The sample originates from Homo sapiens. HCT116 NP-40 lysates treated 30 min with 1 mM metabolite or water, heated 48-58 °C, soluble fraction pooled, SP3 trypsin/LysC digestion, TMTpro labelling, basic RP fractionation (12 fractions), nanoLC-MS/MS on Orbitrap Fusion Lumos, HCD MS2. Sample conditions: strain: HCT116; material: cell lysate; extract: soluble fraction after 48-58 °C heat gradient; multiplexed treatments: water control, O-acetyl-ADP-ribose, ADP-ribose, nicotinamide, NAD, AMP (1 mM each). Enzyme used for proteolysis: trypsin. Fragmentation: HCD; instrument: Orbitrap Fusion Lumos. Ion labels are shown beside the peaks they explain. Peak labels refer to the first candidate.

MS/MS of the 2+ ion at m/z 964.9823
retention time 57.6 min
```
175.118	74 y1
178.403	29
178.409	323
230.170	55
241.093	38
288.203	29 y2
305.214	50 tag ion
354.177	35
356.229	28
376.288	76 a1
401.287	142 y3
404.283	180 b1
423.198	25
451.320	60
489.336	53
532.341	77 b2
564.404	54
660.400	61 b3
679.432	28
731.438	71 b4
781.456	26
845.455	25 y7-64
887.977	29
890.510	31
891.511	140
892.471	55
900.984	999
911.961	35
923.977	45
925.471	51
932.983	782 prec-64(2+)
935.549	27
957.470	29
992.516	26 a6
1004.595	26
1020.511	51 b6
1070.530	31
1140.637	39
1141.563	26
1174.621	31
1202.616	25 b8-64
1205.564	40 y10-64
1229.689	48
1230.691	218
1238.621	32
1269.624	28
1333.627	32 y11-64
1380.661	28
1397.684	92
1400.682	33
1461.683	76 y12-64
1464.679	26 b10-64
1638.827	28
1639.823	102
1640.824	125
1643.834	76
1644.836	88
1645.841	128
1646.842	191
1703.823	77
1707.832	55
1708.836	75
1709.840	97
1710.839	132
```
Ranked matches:
1. (+304.21)-VQQAC(+57.02)EM(+15.99)VM(+15.99)DILR: 0.90
PTMs: a TMTpro tag on the N-terminus, carbamidomethylation on C5, oxidation on M7 and oxidation on M9; Monoisotopic mass: 1927.9490 Da; Intensity explained: 32%; Backbone bonds with an ion: 8 of 12; Protein's organism: Homo sapiens; Neutral mass: 1927.950 Da; Residues the ladder does not order: C5-E6, M7-D10